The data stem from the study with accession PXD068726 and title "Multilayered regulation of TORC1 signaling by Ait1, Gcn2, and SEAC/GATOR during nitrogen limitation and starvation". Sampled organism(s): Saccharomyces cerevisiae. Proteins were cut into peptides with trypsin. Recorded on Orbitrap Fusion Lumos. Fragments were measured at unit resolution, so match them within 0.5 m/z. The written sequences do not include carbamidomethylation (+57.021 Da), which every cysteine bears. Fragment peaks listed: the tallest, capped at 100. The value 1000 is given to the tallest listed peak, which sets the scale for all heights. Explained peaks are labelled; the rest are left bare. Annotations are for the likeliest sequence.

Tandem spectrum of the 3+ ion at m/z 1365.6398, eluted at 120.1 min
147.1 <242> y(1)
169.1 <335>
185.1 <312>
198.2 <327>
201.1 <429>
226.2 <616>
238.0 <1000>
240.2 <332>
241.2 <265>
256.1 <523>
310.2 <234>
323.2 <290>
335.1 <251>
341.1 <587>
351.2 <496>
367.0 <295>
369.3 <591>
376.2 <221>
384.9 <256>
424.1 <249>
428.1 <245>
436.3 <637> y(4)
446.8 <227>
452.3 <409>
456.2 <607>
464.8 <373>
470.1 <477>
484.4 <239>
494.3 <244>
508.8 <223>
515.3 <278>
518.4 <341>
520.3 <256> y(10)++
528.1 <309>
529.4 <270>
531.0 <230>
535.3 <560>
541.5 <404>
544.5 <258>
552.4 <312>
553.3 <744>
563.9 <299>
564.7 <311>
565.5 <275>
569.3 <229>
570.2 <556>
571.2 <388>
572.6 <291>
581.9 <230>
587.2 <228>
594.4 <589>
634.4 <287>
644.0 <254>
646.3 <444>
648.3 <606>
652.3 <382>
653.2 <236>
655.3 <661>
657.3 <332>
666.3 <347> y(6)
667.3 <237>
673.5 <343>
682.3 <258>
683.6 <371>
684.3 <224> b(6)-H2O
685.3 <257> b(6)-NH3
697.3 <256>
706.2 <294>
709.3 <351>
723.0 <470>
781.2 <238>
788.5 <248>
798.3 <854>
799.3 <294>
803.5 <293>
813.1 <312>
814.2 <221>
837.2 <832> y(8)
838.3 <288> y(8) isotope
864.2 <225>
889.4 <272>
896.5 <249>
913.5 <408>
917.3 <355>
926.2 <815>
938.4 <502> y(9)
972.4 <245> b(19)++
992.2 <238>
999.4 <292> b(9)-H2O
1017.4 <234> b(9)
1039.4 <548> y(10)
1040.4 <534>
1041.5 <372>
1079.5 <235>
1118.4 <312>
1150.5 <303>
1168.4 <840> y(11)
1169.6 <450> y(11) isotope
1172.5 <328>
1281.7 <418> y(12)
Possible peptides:
1. QEQSDNLDSSTASVLPASITTVPQDDNIETTGNTESSDK, 0.90
Modifications: none | Chemical formula: C165H268N46O75 | Precursor error: +9.9 ppm | Intensity explained: 18% | Backbone bonds with an ion: 10 of 38 | Precursor neutral mass: 4093.898 Da | Residues whose order the peaks leave open: Q1-S9, S10-I19, T20-N27, G32-N33, T34-E35, S36-D38